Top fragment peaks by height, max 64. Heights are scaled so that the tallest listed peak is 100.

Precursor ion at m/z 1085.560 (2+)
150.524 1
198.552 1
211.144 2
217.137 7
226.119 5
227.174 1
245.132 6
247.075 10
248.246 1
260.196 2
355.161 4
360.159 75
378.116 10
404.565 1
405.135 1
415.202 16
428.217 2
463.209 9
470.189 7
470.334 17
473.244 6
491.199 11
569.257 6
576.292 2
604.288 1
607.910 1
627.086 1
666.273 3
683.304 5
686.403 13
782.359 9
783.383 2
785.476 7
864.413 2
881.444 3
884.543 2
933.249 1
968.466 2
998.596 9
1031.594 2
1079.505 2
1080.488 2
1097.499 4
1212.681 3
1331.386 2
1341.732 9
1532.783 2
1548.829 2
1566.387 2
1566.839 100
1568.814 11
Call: LMDMIPQEDVNVVSEPLIK (confidence 0.99)
Calculated monoisotopic mass: 2169.1061 Da | Explained intensity: 79% | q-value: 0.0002 | Species: Trichoplusia ni | Measured neutral mass: 2169.105 Da | Residues whose order the peaks leave open: L1-M2, P6-Q7, D9-V10, S14-E15, P16-L17, I18-K19
Explained peaks:
150.524 1 none
198.552 1 none
211.144 2 int IP
217.137 7 a2
226.119 5 int PQ
227.174 1 int LI
245.132 6 b2
247.075 10 int MD
248.246 1 none
260.196 2 y2
355.161 4 int PQE
360.159 75 b3
378.116 10 int MDM
404.565 1 none
405.135 1 none
415.202 16 none
428.217 2 int DVNV
463.209 9 none
470.189 7 int PQED
470.334 17 y4
473.244 6 none
491.199 11 b4
569.257 6 int PQEDV
576.292 2 a5
604.288 1 b5
607.910 1 none
627.086 1 none
666.273 3 none
683.304 5 int PQEDVN
686.403 13 y6
782.359 9 none
783.383 2 none
785.476 7 y7
864.413 2 none
881.444 3 none
884.543 2 y8
933.249 1 none
968.466 2 none
998.596 9 y9
1031.594 2 none
1079.505 2 none
1080.488 2 none
1097.499 4 none
1212.681 3 y11
1331.386 2 none
1341.732 9 y12
1532.783 2 none
1548.829 2 y14-H2O
1566.387 2 none
1566.839 100 y14
1568.814 11 none

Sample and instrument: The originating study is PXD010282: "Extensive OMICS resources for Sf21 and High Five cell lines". Species listed for the study: Spodoptera frugiperda and Trichoplusia ni. The sample: strain: High Five; material: cells; extract: tryptic peptides, high pH reversed-phase prefractionated; method: MaxQuant Andromeda peak list, HCD FTMS. Protein digestion was performed with trypsin. Fragment peaks have been charge-reduced to 1+ wherever their charge could be determined.